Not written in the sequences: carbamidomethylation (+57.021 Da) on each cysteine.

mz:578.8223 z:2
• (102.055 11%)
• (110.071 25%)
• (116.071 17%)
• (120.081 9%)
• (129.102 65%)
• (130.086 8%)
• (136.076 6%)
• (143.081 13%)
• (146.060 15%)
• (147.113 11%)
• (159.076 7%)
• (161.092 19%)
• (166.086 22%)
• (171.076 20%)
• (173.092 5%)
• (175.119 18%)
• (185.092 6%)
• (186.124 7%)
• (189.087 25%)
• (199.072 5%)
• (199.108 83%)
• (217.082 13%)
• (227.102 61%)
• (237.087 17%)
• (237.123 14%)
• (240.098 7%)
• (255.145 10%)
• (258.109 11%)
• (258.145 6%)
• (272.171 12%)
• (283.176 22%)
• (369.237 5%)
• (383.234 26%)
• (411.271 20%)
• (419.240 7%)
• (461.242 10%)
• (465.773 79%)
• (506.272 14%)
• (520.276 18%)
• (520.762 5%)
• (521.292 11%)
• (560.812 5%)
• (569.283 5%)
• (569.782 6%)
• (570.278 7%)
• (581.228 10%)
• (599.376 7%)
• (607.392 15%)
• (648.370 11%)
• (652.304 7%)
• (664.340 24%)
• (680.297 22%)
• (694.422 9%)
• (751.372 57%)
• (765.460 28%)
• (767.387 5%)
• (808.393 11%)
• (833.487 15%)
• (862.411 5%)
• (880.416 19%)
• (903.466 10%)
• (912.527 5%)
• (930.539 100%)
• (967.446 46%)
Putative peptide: PEPGKKPVSAF
Reliability: confident
PTMs: none
Chemical formula: C54H85N13O15
Precursor error: +1.1 ppm
Share of listed intensity explained: 42%
Bond coverage: 6 of 10
Protein: Myosin-binding protein C, cardiac-type (MYBPC3, Q14896)
Measured neutral mass: 1155.630 Da
Cleavage: one end was not made by the enzyme
Peaks accounted for:
102.055: E immonium
120.081: F immonium
166.086: y1
199.108: a2
227.102: b2
237.123: y2
258.145: internal-VSA
283.176: internal-PGK
411.271: internal-PGKK
465.773: y9^2
520.276: y5
521.292: y10-H2O^2
607.392: internal-PGKKPV
648.370: y6
833.487: b8
912.527: y9-H2O
930.539: y9

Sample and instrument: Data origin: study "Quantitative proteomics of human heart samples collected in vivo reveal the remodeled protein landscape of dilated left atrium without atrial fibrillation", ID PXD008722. Organism: Homo sapiens. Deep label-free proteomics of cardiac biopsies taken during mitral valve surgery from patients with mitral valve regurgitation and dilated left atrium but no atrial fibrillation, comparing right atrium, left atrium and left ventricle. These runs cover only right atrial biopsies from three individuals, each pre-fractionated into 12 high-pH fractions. Recorded for this sample: material: right atrium biopsy; clinical group: mitral valve regurgitation; fraction: 2. The proteins were cleaved with trypsin. The measurements used Q Exactive as the mass spectrometer and HCD for fragmentation.